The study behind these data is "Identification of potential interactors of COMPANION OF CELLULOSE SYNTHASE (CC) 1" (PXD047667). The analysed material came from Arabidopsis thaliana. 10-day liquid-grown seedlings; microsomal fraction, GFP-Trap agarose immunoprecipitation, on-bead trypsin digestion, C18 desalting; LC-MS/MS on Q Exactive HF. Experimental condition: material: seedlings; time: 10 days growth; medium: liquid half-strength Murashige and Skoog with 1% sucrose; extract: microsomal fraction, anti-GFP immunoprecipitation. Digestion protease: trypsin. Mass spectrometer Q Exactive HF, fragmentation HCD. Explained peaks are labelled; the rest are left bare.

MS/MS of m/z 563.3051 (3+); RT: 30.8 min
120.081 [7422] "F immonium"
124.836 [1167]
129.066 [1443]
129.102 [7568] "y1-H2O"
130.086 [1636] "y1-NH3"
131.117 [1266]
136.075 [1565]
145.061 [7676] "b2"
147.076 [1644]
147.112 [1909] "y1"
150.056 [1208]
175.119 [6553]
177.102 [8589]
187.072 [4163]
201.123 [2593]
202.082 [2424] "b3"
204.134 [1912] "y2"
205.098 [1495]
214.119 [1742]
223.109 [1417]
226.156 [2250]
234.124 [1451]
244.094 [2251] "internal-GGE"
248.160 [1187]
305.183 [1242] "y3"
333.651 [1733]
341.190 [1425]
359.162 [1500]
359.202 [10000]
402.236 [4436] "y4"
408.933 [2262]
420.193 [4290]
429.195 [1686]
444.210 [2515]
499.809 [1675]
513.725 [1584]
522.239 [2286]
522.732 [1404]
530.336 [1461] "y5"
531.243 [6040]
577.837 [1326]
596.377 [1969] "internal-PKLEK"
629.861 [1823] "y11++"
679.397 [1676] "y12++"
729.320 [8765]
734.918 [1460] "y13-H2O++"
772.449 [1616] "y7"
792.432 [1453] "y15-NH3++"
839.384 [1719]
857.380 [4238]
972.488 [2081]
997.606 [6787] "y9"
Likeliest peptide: SGGEVNFPKLEKPTGK (very high)
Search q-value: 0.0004
Protein match: At3g63160 (OEP6, Q9M1X3)
Position in protein: 5-20
Species: Arabidopsis thaliana
Stretches of unproven order: S1-G2, N6-F7, P8-K9, L10-E11